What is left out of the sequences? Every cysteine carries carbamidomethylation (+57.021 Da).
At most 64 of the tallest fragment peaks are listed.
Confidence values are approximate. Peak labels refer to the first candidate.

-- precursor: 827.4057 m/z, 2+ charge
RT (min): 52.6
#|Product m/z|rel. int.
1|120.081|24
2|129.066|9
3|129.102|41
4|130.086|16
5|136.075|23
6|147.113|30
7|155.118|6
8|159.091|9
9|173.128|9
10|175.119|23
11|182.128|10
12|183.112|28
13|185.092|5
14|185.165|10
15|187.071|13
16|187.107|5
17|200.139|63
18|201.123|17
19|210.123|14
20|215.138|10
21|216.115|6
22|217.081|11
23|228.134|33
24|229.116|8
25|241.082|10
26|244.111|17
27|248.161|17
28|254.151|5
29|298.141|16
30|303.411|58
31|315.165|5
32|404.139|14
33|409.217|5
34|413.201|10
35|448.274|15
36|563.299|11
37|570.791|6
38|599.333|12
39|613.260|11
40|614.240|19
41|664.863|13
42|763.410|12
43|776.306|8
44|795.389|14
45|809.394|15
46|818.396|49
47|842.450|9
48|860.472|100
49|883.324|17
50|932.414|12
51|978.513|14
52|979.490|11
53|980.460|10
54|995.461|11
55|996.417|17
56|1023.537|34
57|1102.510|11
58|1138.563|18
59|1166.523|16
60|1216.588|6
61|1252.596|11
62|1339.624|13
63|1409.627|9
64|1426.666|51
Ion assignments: 147.113 -> y1+ +K, 248.161 -> y2+ +T, 448.274 -> y4+ +SL, 563.299 -> y5+ +D, 763.410 -> y7+ +SL, 860.472 -> y8+ +P, 1023.537 -> y9+ +Y, 1138.563 -> y10+ +D, 1252.596 -> y11+ +N, 1339.624 -> y12+ +S, 1426.666 -> y13+ +S, 228.134 -> b2+ +QV, 315.165 -> b3+ +S, 129.102 -> y1-H2O+, 130.086 -> y1-NH3+, 842.450 -> y8-H2O+, 1409.627 -> y13-NH3+, 210.123 -> b2-H2O+, 298.141 -> b3-NH3+, 613.260 -> b6-H2O+, 614.240 -> b6-NH3+, 776.306 -> b7-H2O+, 200.139 -> a2+, 818.396 -> parent-H2O++, 173.128 -> int. SL-CO, 183.112 -> int. SL-H2O, 185.092 -> int. PS, 187.107 -> int. VS, 201.123 -> int. SL, 215.138 -> int. LT, 229.116 -> int. LD, 404.139 -> int. SSND, 413.201 -> int. PSLD, 136.075 -> immonium Y
Candidate: QVSSNDYPSLDSLTK
Certainty: near certain
PTMs: none | Formula: C70H112N18O28 | Theoretical neutral mass: 1652.7893 Da | Share of listed intensity explained: 65% | Bond coverage: 11 of 14 | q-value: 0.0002 | Residues whose order the peaks leave open: Q1-V2, S9-L10, S12-L13

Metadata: Digested with trypsin. Fragmentation mode: HCD.